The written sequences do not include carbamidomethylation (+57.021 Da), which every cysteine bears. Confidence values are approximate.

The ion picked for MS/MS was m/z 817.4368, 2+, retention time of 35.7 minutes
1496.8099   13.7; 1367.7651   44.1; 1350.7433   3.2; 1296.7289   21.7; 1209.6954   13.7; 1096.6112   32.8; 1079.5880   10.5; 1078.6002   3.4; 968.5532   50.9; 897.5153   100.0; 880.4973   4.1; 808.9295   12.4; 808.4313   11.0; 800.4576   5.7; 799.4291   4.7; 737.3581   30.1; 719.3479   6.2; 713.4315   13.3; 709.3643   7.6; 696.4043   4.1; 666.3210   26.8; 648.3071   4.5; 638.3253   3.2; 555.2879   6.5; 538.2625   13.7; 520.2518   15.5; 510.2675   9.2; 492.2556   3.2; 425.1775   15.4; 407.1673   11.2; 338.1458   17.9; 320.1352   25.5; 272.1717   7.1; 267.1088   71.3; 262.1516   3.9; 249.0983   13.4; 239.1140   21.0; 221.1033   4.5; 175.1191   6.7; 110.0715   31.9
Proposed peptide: HEASLQAPSPGALLSR, high, 99%
Modified residues: none | Monoisotopic mass: 1632.8584 Da | Mass error: +0.4 ppm | Explained intensity: 96% | Measured neutral mass: 1632.859 Da | Order not shown by the fragments: P10-L14
Explained peaks:
  175.12 y1
  262.15 y2
  713.43 y7
  800.46 y8
  897.52 y9
  968.55 y10
  1096.61 y11
  1209.70 y12
  1296.73 y13
  1367.77 y14
  1496.81 y15
  267.11 b2
  338.15 b3
  425.18 b4
  538.26 b5
  666.32 b6
  737.36 b7
  696.40 y7-17
  880.50 y9-17
  1078.60 y11-18
  1079.59 y11-17
  1350.74 y14-17
  249.10 b2-18
  320.14 b3-18
  407.17 b4-18
  520.25 b5-18
  648.31 b6-18
  719.35 b7-18
  239.11 a2
  510.27 a5
  638.33 a6
  709.36 a7
  808.43 p-18(2+)
  808.93 p-17(2+)
  110.07 H immonium

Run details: Experimental condition: run type: standard. Frag. method: HCD. These are synthetic peptides, not a digest.